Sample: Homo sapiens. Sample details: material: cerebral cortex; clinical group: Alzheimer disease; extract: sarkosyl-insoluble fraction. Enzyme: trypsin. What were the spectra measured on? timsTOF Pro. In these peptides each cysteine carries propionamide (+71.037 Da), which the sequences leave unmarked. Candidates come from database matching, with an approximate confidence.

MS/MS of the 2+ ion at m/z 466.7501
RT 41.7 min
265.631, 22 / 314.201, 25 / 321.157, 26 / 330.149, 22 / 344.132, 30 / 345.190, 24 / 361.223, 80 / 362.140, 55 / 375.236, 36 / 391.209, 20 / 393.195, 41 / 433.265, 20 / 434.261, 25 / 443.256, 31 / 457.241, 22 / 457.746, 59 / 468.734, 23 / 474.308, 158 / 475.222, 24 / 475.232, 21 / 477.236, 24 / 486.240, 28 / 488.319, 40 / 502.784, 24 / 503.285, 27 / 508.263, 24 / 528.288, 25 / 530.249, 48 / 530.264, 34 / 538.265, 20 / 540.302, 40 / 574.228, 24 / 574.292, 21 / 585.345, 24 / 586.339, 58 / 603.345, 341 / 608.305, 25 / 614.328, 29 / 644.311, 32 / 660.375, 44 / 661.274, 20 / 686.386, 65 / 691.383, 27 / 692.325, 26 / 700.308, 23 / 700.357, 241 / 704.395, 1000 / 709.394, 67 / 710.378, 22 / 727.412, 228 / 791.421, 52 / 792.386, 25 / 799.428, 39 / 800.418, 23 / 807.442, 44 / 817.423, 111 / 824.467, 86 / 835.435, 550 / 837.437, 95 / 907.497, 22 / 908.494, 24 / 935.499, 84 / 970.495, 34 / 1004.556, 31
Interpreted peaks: 330.15 b3; 361.22 y3; 362.14 MTE internal; 457.75 parent-18^2; 474.31 y4; 475.22 MTEI internal; 585.35 y5-18; 603.35 y5; 686.39 y6-18; 704.40 y6; 817.42 y7-18; 835.44 y7
Peptide call: PMTEIVSR
Posterior probability: 99%
Calculated mass: 931.4797 Da
Precursor mass error: +6.4 ppm
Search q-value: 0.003
Source protein: Ubiquitin-like modifier-activating enzyme 1 (UBA1, P22314)
Position in protein: 1014-1021
Cleavage: one end was not made by the enzyme
Residues the ladder does not order: V6-R8